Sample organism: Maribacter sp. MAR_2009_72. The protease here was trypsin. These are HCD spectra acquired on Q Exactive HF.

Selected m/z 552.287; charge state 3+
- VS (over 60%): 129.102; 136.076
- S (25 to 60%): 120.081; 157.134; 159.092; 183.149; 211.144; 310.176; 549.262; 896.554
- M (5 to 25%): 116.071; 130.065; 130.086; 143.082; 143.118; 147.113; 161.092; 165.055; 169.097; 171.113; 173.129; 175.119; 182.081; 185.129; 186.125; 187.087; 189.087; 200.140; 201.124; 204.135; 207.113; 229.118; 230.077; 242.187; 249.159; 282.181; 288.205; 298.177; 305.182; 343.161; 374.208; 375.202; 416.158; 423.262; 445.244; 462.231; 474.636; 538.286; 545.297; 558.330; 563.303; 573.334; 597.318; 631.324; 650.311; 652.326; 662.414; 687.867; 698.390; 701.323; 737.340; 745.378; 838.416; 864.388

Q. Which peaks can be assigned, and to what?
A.
136.076 → imm(Y)
159.092 → imm(W)
157.134 → a2+
310.176 → y2+
549.262 → y9++
374.208 → PLY internal
185.129 → b2+
652.326 → y5+
445.244 → APLY internal
838.416 → y6+
182.081 → y1+
416.158 → WND internal
423.262 → y3+
343.161 → NDI internal
282.181 → b3+
698.390 → b7-H2O+
538.286 → y4+
558.330 → b5+

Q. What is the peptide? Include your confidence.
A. IAPLYASTWNDIKY (0.99)
Likely interfering peptide: STPHLKDIMVAIYSTSSAER, 4+, precursor 552.29. Ions: y1+ 175.119, b2+ 189.087, y3+ 375.202, y4+ 462.231, y6+ 650.311, y7+ 737.340